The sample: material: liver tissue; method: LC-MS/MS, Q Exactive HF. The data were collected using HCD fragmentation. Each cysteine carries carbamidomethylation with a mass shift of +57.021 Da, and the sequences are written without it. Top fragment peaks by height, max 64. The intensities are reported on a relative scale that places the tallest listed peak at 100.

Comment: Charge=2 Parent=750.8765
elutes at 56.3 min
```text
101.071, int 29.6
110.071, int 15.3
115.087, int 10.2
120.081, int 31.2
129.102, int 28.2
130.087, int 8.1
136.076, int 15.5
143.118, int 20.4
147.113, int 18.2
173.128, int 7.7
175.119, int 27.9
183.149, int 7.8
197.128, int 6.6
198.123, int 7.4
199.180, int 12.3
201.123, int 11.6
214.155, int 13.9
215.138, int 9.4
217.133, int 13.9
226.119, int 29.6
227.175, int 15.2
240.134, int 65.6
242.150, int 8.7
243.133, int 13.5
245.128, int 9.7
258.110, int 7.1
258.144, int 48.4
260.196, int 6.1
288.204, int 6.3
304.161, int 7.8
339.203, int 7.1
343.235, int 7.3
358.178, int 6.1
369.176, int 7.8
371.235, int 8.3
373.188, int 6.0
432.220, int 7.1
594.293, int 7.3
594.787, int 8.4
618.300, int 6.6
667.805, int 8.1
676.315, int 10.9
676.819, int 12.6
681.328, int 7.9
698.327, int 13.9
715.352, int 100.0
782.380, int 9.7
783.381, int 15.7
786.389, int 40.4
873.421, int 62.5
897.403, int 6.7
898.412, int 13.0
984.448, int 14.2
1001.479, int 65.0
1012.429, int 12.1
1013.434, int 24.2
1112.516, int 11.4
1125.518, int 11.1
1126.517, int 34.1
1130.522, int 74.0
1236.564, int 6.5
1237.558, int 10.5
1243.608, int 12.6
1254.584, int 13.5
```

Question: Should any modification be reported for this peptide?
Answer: Nope.

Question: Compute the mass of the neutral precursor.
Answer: Applying (m/z − 1.00728) × 2 yields 1499.738 Da.

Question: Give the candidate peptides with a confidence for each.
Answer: GSLLEQSAPWQER
ID confidence: 99%

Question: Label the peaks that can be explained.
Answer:
Imm-Q 101.071
int(SL-28) 173.128
y1 175.119
int(LL-28) 199.180
int(SL) 201.123
int(LE-28) 215.138
int(LL) 227.175
b3-18 240.134
int(LE) 243.133
int(EQ) 258.110
b3 258.144
y2 304.161
y3 432.220
y4 618.300
y7 873.421
y8-17 984.448
y8 1001.479
y9-18 1112.516
y9 1130.522
y10 1243.608